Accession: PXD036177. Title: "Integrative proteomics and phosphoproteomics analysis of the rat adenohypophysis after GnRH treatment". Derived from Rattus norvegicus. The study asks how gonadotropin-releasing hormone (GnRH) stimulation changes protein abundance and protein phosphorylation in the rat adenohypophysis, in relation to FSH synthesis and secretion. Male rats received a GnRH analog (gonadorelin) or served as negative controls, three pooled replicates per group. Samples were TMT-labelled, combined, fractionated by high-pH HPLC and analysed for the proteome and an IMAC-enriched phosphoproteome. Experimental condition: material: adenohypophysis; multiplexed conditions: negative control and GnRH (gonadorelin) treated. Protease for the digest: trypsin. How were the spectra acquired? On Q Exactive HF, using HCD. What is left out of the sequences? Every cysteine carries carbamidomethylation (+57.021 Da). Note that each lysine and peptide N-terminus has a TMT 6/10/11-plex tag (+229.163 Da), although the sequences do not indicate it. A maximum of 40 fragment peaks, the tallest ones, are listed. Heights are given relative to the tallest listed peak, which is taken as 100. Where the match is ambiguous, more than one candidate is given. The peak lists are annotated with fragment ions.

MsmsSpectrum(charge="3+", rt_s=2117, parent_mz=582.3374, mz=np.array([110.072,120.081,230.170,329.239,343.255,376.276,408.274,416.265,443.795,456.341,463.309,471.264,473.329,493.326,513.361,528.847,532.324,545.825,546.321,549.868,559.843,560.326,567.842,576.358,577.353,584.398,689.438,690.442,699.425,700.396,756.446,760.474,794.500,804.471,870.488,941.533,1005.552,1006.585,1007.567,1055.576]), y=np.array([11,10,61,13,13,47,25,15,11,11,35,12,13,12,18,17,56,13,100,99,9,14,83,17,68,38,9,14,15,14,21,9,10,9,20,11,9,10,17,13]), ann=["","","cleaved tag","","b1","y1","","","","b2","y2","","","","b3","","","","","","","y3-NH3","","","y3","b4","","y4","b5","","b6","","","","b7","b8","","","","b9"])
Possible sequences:
* LLGAN[Deamidated]GNANINSK	99%
Modified residues: deamidation on N5
Precursor error: +1.1 ppm
Share of listed intensity explained: 40%
Cleavages seen: 12 of 12
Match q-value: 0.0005
Neutral mass: 1743.990 Da
Order not fixed by the main ion series: none